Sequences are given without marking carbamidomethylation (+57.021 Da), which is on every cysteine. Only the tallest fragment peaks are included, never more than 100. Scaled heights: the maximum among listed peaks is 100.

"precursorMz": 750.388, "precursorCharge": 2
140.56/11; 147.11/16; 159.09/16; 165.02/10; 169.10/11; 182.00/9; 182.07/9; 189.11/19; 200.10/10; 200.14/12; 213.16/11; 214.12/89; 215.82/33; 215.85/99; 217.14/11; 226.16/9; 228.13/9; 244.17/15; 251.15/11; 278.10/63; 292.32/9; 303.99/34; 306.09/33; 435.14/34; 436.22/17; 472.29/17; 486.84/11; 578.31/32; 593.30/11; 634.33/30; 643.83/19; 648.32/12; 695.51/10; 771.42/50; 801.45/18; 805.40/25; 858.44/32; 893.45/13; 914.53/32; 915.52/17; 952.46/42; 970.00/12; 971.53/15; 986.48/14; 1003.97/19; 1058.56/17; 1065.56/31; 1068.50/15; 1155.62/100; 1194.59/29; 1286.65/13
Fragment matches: 771.42 [y6], 858.44 [y7 +S], 971.53 [y8 +L], 1058.56 [y9 +S], 1155.62 [y10 +P], 578.31 [y10(2+)], 1286.65 [y11 +M], 643.83 [y11(2+)], 214.12 [b2 +VN], 159.09 [immonium W]
Shortlist:
1. VNMPSLSPAELWR | 0.99
Modified residues: none
Monoisotopic mass: 1498.7602 Da
Intensity explained: 31%
From protein: Probable proline--tRNA ligase, mitochondrial (PARS2, A0AAA9T877)
Organism: Bos taurus
Observed mass: 1498.761 Da

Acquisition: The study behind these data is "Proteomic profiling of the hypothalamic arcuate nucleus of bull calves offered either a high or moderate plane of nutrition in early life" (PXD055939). Sample species: Bos taurus. Sample conditions: material: hypothalamic arcuate nucleus. The proteins were cleaved with trypsin. For these measurements the instrument was Q Exactive HF and fragmentation was done by HCD.